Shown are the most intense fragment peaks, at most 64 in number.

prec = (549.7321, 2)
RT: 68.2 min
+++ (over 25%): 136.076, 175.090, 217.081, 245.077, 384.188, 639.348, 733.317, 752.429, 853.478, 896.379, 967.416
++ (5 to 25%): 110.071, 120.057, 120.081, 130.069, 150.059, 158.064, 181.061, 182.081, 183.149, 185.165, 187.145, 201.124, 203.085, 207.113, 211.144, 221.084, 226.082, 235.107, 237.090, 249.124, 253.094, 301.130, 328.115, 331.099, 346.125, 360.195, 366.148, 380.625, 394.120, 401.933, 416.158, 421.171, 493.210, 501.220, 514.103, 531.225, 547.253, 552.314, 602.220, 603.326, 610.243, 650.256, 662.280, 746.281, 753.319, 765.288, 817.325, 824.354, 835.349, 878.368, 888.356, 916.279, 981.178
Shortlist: {"MAYADYHDL": "secure, 99%"}
Molecular formula: C49H67N11O16S
Mass error: +0.8 ppm
Matched intensity: 40%
Bonds covered: 6 of 8
Organism: Homo sapiens
Precursor neutral mass: 1097.450 Da
Explained peaks: 384.188 is y3; 547.253 is y4; 662.280 is y5; 733.317 is y6; 896.379 is y7; 967.416 is y8; 203.085 is b2; 366.148 is b3; 878.368 is y7-18; 175.090 is a2; 416.158 is int DYH; 421.171 is int AYAD; 110.071 is imm. H; 136.076 is imm. Y

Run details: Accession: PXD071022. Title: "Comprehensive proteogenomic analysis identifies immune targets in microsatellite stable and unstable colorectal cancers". Sample organism: Homo sapiens. The sample: material: primary tumor tissue (rectum); clinical group: rectum adenocarcinoma; extract: HLA class I peptides (W6/32 immunoprecipitation). The samples were not digested with a protease. Analysis was carried out on Orbitrap Ascend.